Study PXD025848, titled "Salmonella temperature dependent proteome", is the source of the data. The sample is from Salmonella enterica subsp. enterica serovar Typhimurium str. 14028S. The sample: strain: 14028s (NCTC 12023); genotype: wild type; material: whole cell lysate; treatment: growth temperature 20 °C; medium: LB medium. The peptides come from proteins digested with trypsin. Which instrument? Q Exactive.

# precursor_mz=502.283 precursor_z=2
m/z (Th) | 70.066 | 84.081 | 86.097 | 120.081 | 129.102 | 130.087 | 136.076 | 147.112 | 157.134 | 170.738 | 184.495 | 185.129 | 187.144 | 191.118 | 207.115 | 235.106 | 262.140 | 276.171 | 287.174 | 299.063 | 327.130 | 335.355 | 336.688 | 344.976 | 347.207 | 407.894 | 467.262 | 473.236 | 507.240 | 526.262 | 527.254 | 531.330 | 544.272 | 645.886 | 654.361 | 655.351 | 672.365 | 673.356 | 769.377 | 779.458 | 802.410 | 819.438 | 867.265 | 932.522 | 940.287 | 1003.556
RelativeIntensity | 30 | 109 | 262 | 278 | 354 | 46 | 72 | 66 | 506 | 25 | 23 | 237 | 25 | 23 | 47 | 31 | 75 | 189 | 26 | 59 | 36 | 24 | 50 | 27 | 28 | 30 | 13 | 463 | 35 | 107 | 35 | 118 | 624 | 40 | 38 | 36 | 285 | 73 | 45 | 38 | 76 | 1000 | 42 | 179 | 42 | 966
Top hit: ALFKAPNDK
Chance of being right: 0.99
Mods: none
Elemental formula: C46H74N12O13
Calculated monoisotopic mass: 1002.5498 Da
Matched intensity: 88%
Cleavages seen: 7 of 8
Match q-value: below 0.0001
Observed mass: 1002.551 Da
Residues the ladder does not order: P6-N7
Interpreted peaks: immonium P (70.066), immonium K-NH3 (84.081), immonium L/I (86.097), immonium F (120.081), y1-H2O (129.102), y1-NH3 (130.087), y1 (147.112), a2 (157.134), b2 (185.129), y2 (262.140), internal FK (276.171), internal PND (327.130), y6++ (336.688), internal FKA (347.207), y4 (473.236), y5-H2O (526.262), b5 (531.330), y5 (544.272), y6-H2O (654.361), y6 (672.365), y7-NH3 (802.410), y7 (819.438), y8 (932.522), precursor (1003.556)